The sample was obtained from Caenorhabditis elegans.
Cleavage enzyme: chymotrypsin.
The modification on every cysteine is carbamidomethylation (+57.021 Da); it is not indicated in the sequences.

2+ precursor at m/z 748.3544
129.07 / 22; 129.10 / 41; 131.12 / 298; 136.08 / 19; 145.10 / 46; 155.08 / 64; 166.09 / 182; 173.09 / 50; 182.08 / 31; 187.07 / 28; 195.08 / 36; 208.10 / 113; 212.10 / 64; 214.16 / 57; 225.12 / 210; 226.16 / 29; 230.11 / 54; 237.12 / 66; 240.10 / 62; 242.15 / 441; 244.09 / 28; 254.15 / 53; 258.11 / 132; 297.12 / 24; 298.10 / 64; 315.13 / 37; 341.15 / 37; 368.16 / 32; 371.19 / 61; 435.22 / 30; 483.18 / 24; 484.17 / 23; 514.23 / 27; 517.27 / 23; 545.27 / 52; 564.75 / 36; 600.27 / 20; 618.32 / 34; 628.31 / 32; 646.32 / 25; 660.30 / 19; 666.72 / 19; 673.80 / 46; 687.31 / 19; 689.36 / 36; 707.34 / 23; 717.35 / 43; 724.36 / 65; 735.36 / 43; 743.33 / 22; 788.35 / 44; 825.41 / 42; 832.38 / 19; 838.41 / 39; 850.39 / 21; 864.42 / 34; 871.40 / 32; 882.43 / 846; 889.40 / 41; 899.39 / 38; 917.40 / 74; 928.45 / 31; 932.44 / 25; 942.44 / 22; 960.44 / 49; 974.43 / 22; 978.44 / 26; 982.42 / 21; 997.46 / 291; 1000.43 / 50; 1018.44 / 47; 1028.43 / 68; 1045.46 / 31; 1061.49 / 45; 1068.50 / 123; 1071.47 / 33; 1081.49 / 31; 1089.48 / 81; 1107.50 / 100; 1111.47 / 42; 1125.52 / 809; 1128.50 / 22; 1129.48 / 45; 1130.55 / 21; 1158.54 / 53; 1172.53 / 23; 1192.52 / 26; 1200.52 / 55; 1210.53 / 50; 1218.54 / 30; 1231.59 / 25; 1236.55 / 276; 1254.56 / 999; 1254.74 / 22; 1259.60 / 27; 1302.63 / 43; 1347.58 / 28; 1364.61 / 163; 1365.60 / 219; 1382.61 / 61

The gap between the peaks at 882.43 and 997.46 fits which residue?
gap=115.03; residue=aspartate (D); residue mass=115.03

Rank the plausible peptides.
* IQEGADGTRTETAF (0.99)

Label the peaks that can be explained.
1254.56: y12, 882.43: y8, 1125.52: y11, 242.15: b2, 997.46: y9, 1236.55: y12-H2O, 1365.60: y13-NH3, 225.12: b2-NH3, 166.09: y1, 1364.61: y13-H2O, 258.11: int(QE), 1068.50: y10, 1107.50: y11-H2O, 237.12: y2, 724.36: y6, 155.08: int(TA-H2O), 240.10: int(QE-H2O), 371.19: b3, 1382.61: y13, 214.16: a2, 230.11: int(QE-CO), 1158.54: b11, 173.09: int(TA), 145.10: int(TA-CO), 825.41: y7, 315.13: int(QEG), 864.42: y8-H2O, 928.45: b9, 244.09: int(GAD), 187.07: int(EG), 1259.60: b12, 1231.59: a12, 297.12: int(QEG-H2O), 707.34: y6-NH3, 129.07: int(GA), 1130.55: a11

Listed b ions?
b2, b3, b9, b11 and b12.